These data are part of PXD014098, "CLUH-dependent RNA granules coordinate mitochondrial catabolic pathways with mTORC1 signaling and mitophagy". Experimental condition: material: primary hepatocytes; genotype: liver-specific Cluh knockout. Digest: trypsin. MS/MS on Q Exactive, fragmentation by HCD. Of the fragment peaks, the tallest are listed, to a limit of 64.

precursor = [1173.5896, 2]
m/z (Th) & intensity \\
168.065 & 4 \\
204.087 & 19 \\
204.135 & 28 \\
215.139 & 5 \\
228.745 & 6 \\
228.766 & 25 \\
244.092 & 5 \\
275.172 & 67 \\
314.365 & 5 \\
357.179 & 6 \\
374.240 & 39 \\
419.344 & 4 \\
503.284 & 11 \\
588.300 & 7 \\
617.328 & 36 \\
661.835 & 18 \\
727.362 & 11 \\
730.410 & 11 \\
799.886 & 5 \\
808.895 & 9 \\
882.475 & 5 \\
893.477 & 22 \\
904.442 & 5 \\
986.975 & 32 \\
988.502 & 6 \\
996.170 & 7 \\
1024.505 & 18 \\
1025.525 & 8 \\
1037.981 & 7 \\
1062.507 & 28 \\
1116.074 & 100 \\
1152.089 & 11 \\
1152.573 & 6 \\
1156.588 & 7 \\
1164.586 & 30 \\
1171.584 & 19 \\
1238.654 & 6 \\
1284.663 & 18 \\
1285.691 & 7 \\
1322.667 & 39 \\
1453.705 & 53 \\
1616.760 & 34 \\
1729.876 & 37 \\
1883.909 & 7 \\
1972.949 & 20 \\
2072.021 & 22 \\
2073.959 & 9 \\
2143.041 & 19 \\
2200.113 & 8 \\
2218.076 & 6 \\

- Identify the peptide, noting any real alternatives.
  #1 DGTTRTTSLELFMYLNEVAGK	high, 99%

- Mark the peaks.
  204.135 y2 | 244.092 NE internal | 275.172 y3 | 357.179 LNE internal | 374.240 y4 | 503.284 y5 | 588.300 b11++ | 617.328 y6 | 661.835 b12++ | 727.362 b13++ | 730.410 y7 | 799.886 b14-H2O++ | 808.895 b14++ | 893.477 y8 | 986.975 b17++ | 1024.505 y9 | 1062.507 b10 | 1116.074 y20++ | 1164.586 p-H2O++ | 1171.584 y10 | 1284.663 y11 | 1322.667 b12 | 1453.705 b13 | 1616.760 b14 | 1972.949 b17 | 2072.021 b18 | 2143.041 b19

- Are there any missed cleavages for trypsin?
  1, namely after R5.

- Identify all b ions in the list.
  b10, b11, b12, b13, b14, b17, b18 and b19.

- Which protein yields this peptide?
  Argininosuccinate synthase (Ass1, P16460), residues 240 to 260.